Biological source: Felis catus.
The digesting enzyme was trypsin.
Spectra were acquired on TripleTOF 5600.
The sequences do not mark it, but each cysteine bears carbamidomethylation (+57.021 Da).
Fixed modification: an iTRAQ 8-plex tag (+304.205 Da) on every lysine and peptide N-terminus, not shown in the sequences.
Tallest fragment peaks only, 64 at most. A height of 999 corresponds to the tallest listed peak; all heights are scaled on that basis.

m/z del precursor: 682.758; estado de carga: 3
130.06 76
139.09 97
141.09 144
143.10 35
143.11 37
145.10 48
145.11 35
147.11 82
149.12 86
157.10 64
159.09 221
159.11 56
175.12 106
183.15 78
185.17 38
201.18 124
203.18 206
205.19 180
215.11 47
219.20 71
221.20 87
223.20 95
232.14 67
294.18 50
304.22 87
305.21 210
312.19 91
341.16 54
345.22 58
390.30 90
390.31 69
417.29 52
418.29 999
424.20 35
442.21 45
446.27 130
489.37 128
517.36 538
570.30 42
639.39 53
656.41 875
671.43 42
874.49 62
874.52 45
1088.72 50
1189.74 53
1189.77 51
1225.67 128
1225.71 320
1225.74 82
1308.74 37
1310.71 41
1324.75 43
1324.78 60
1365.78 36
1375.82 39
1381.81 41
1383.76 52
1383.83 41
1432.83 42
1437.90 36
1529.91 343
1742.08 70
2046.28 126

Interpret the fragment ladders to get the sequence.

The uncharged mass of the precursor at m/z 682.758 (3+) is 2045.252 Da.

Here is the y series, read from the C-terminus and starting from water plus a proton (19.018):
y1 175.12: +156.10 = R
y2 232.14: +57.02 = G
y3 345.22: +113.08 = L/I
y4 446.27: +101.05 = T
y6 656.41: +210.14 = maybe L/I + P; order not shown
y7 1088.72: +432.31 = K(+304.21)
y8 1189.77: +101.05 = T
y? 1529.91: +340.14 = an unassigned stretch
From the final y ion to the full peptide (MH+): 516.35 = maybe L/I + V, after taking off the terminal +304.21; order not shown

b ladder, read from the N-terminal end, beginning with a proton (1.007):
b1 418.29: +417.28 = L/I with the terminal +304.21
b2 517.36: +99.07 = V
b4 671.43: +154.07 = maybe G + P; order not shown

From b 671.43, y 1189.77 and the neutral mass: 186.07 = W

Combined: LV<154.07>WTK<210.14>TLGR. These steps give only the mass of each gap. L = Leu or Ile.

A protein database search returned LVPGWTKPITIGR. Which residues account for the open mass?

Gap 154.07 -> PG (154.074)
Gap 210.14 -> PI (210.137)
Peptide mass: 2045.261 Da (calculated).

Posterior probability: 0.99
Annotated peaks:
m/z 418.29: b1
m/z 656.41: y6
m/z 517.36: b2
m/z 1529.91: y11
m/z 159.09: imm. W
m/z 446.27: y4
m/z 489.37: a2
m/z 175.12: y1
m/z 312.19: internal PIT
m/z 390.30: a1
m/z 232.14: y2
m/z 345.22: y3
m/z 639.39: y6-17
m/z 1189.77: y8
m/z 1088.72: y7
m/z 215.11: y2-17
m/z 442.21: internal PGWT
m/z 1432.83: y10
m/z 671.43: b4
m/z 1375.82: y9